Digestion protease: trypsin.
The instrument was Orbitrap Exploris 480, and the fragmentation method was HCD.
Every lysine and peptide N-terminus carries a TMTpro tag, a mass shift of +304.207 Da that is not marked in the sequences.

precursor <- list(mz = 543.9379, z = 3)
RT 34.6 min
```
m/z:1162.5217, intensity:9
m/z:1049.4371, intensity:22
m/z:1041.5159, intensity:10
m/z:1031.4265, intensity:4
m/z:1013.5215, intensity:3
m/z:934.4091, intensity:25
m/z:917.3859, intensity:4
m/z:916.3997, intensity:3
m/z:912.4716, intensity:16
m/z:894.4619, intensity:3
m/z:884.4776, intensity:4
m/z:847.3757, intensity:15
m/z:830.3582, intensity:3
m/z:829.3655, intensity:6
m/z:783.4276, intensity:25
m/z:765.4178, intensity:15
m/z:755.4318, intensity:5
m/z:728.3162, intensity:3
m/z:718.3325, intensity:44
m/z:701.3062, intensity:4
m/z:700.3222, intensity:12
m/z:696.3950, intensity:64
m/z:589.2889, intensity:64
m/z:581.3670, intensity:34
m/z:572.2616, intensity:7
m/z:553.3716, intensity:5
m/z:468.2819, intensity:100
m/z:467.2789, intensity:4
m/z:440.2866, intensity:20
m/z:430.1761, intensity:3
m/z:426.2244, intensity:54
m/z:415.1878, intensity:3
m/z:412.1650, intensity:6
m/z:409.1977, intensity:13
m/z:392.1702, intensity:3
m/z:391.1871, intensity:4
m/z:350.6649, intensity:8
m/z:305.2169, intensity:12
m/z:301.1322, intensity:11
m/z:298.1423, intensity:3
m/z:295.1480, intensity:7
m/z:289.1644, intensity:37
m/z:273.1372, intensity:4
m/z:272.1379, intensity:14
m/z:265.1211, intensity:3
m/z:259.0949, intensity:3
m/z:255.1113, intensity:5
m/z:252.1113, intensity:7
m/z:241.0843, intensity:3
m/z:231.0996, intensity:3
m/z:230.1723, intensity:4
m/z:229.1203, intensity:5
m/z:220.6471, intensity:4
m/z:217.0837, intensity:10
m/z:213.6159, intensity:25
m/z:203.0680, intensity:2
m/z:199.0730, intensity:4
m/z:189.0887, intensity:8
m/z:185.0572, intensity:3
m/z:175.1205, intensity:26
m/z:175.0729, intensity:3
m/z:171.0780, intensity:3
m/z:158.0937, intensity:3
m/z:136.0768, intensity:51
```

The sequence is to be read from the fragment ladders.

Charge 3+ and m/z 543.9379 put the neutral mass of the precursor at 1628.792 Da.

Reading from the C-terminal end, the y series starts at water plus a proton (19.018):
y1 175.1205: +156.1027 = R
y2 289.1644: +114.0439 = N
y3 426.2244: +137.0600 = H
y4 589.2889: +163.0645 = Y
y5 718.3325: +129.0436 = E
y6 847.3757: +129.0432 = E
y7 934.4091: +87.0334 = S
y8 1049.4371: +115.0280 = D
y9 1162.5217: +113.0846 = L/I
Gap between the last y ion and the whole peptide (MH+): 467.28 = Y with the terminal +304.21

b ions in order from the N-terminus, measured from a proton (1.007):
b1 468.2819: +467.2746 = Y with the terminal +304.21
b2 581.3670: +113.0851 = L/I
b3 696.3950: +115.0280 = D
b4 783.4276: +87.0326 = S
b5 912.4716: +129.0440 = E
b6 1041.5159: +129.0443 = E

The peptide assignment is YLDSEEYHNR, for which the calculated mass is 1628.776 Da. Note that the steps do not separate L from I.

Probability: 99%
Peak labels: 136.0768 = imm(Y), 158.0937 = y1-17, 175.0729 = int DS-28, 175.1205 = y1, 185.0572 = int DS-18, 189.0887 = int SE-28, 199.0730 = int SE-18, 203.0680 = int DS, 213.6159 = y3^2, 217.0837 = int SE, 229.1203 = int LD, 231.0996 = int EE-28, 241.0843 = int EE-18, 252.1113 = int HN, 259.0949 = int EE, 272.1379 = y2-17, 273.1372 = int YH-28, 289.1644 = y2, 295.1480 = y4^2, 301.1322 = int YH, 305.2169 = tag ion, 350.6649 = y5-18^2, 409.1977 = y3-17, 412.1650 = int EYH-18, 415.1878 = y6-18^2, 426.2244 = y3, 430.1761 = int EYH, 440.2866 = a1, 468.2819 = b1, 553.3716 = a2, 572.2616 = y4-17, 581.3670 = b2, 589.2889 = y4, 696.3950 = b3, 700.3222 = y5-18, 701.3062 = y5-17, 718.3325 = y5, 755.4318 = a4, 765.4178 = b4-18, 783.4276 = b4, 829.3655 = y6-18, 847.3757 = y6, 884.4776 = a5, 894.4619 = b5-18, 912.4716 = b5, 916.3997 = y7-18, 917.3859 = y7-17, 934.4091 = y7, 1013.5215 = a6, 1031.4265 = y8-18, 1041.5159 = b6, 1049.4371 = y8, 1162.5217 = y9